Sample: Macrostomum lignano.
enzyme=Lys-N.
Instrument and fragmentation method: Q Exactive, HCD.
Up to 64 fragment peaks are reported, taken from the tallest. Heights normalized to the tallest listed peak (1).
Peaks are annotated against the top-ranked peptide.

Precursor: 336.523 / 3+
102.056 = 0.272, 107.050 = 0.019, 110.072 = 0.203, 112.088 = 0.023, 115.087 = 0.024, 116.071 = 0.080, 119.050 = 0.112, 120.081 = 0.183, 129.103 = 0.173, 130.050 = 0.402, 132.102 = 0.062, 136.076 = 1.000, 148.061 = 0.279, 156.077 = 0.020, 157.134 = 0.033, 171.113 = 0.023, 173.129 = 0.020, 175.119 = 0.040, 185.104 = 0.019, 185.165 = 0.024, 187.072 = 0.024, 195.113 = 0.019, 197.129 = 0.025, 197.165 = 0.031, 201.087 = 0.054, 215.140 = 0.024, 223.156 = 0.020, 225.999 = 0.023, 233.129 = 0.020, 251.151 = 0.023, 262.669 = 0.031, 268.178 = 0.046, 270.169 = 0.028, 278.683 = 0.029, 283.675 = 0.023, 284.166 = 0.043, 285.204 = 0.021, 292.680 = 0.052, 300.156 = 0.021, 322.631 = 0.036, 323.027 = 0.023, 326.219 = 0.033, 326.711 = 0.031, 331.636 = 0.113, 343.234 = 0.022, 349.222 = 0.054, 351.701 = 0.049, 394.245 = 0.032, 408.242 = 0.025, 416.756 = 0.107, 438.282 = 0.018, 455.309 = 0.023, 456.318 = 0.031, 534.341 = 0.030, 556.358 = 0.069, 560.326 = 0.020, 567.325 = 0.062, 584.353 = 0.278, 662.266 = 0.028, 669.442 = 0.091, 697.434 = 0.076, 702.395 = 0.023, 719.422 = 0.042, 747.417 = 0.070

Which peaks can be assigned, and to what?
ion	m/z
y1	148.061
b2	285.204
b4	455.309
b5	584.353
b5^2	292.680
b6	697.434
b6^2	349.222
y1-H2O	130.050
b2-NH3	268.178
b4-NH3	438.282
b5-NH3	567.325
b5-H2O^2	283.675
b5-NH3^2	284.166
a5	556.358
a6	669.442
int. LG	171.113
int. GE	187.072
int. LGE	300.156
immonium E	102.056
immonium R-NH3	112.088
immonium Y	136.076

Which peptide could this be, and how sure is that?
KRLGELYE
Conf.: near certain, 99%

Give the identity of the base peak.
mz=136.076; ion=immonium Y; description=the immonium ion of tyrosine

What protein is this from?
Glucose-6-phosphate isomerase (BOX15_Mlig031053g1, A0A267GYV6), residues 23 to 30 (other genes whose proteins hold it: 1).